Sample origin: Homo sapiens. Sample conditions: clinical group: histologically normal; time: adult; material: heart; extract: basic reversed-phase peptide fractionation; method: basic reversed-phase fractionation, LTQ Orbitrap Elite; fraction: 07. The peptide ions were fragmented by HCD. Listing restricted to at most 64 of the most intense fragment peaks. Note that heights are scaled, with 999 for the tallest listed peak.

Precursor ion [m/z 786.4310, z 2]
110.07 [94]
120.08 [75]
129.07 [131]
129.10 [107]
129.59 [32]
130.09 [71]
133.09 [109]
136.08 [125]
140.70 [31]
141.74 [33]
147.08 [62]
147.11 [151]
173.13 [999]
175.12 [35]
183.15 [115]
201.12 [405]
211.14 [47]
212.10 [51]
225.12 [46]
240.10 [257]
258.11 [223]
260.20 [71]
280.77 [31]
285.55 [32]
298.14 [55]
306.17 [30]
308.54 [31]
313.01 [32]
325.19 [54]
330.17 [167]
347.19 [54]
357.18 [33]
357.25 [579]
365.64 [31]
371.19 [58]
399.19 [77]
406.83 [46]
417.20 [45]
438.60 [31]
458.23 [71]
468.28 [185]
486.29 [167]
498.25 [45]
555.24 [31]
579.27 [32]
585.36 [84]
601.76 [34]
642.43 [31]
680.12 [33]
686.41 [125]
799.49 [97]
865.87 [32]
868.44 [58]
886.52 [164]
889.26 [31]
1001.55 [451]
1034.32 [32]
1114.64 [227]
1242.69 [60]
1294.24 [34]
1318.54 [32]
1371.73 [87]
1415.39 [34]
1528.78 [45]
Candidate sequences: {"SIEQIN(deam)SLTVEPLK": "99%"}
Modified residues: deamidation on N6
Elemental formula: C69H118N16O25
Calculated mass: 1570.8454 Da
Error: +1.3 ppm
Protein match: Titin (TTN, Q8WZ42)
Taxon: Homo sapiens
Order not fixed by the main ion series: S1-I2
Peak assignments: y1-H2O (129.10), y1-NH3 (130.09), y1 (147.11), a2 (173.13), internal PL-CO (183.15), b2 (201.12), internal PL (211.14), internal EQ-H2O (240.10), internal EQ (258.11), y2 (260.20), b3 (330.17), internal QIN(deam) (357.18), y3 (357.25), internal IEQ (371.19), internal N(deam)SLT (417.20), b4 (458.23), y4-H2O (468.28), y4 (486.29), y5 (585.36), y6 (686.41), y7 (799.49), b8-H2O (868.44), y8 (886.52), y9 (1001.55), y10 (1114.64), y11 (1242.69), y12 (1371.73)